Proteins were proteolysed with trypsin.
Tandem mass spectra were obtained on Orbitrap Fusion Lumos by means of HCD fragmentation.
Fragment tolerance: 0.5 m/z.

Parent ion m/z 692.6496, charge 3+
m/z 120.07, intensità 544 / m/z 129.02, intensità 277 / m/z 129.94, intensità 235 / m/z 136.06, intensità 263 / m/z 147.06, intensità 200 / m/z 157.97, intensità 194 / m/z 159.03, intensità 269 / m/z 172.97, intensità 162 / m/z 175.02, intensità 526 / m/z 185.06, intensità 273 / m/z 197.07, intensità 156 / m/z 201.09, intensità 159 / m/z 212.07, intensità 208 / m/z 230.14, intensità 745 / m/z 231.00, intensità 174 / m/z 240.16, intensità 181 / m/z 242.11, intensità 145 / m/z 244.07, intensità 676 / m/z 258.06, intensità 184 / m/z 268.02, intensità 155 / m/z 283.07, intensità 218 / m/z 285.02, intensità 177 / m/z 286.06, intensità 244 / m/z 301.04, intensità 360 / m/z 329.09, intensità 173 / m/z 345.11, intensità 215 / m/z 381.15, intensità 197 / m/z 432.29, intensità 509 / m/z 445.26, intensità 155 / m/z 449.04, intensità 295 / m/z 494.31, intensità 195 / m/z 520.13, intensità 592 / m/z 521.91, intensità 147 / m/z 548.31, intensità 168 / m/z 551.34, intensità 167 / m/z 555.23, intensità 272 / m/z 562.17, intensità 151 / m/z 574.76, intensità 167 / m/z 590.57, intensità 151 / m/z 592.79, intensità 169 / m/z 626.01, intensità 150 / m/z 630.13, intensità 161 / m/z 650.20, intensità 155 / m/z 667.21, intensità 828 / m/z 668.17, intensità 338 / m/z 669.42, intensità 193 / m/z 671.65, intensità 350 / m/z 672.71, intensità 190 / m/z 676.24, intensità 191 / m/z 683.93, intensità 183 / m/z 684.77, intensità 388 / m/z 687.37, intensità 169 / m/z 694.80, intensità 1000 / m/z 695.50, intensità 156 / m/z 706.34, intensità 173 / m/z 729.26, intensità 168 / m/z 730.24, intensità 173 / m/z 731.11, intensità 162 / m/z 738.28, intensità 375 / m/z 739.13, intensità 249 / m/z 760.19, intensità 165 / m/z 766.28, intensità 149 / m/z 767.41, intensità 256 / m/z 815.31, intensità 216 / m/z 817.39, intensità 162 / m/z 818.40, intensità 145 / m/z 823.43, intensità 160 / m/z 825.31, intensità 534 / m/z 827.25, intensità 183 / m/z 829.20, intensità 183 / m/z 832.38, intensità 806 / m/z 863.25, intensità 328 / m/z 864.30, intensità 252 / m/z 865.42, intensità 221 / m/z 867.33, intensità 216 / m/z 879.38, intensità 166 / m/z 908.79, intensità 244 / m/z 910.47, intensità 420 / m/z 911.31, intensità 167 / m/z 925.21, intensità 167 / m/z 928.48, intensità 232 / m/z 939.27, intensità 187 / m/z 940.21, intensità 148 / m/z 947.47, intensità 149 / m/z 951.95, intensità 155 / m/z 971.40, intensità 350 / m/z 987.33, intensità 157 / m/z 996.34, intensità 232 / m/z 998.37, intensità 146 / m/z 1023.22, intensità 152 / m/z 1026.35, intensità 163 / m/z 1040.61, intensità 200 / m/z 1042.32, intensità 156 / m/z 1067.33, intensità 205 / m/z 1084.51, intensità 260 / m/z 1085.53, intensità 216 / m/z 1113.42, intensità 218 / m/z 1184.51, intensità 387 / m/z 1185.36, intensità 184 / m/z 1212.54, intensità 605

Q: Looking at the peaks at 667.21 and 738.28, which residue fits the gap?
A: Taking the difference yields 71.07, in agreement with alanine (A), residue mass 71.04.

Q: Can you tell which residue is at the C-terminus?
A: R, arginine.

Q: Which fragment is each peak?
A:
F immonium 120.07
y1-17 157.97
b2 172.97
y1 175.02
b3-18 283.07
b3 301.04
y3 449.04
y4 520.13
y5 667.21
y5 iso1 668.17
y6 738.28
b7 760.19
y7 825.31
a8 or y15-18^2 879.38
y8 939.27

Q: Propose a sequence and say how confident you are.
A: ATQLC[Carbamidomethyl]SVFETNSAFANC[Carbamidomethyl]R
Reliability: 99%
Next best: nothing close

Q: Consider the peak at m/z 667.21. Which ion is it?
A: The ion y5 accounts for m/z 667.21: the last 5 residues (FANCR), charge 1+.

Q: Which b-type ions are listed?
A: b2, b3 and b7.